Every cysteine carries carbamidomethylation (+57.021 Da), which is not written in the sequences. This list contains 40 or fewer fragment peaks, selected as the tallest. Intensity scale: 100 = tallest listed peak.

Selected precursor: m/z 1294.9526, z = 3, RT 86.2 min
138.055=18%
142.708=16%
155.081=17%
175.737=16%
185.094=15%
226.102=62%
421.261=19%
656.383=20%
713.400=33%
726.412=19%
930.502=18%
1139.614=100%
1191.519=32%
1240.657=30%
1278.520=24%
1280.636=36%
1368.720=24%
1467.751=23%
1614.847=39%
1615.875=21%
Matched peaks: 656.383 y6+ | 713.400 y7+ | 1139.614 y11+ | 1240.657 y12+ | 1368.720 y13+ | 1614.847 y15+ | 1191.519 b11+ | 155.081 internal-GP | 185.094 internal-SP
Sequences that fit:
#1 GTETSHCFTGLSPDTQYDATVFVQTPSLEGPPVSTR (90%)
Modified residues: only the fixed ones
Molecular formula: C168H256N44O60S
Monoisotopic mass: 3881.8054 Da
Cleavages seen: 7 of 35
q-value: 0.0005
From protein: Collagen alpha-1(XII) chain isoform X1 (COL12A1, A0ABM5GDJ7)
Residues: 2256-2291
Order not fixed by the main ion series: G1-L11, S12-V21, F22-V23, P26-E29, P31-R36

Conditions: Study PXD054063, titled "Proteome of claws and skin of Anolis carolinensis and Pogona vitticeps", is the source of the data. The study covers Anolis carolinensis and Pogona vitticeps. Conditions of this sample: material: back skin. Digestion enzyme: trypsin. The peptide ions were fragmented by HCD; the mass spectrometer was Orbitrap Exploris 480.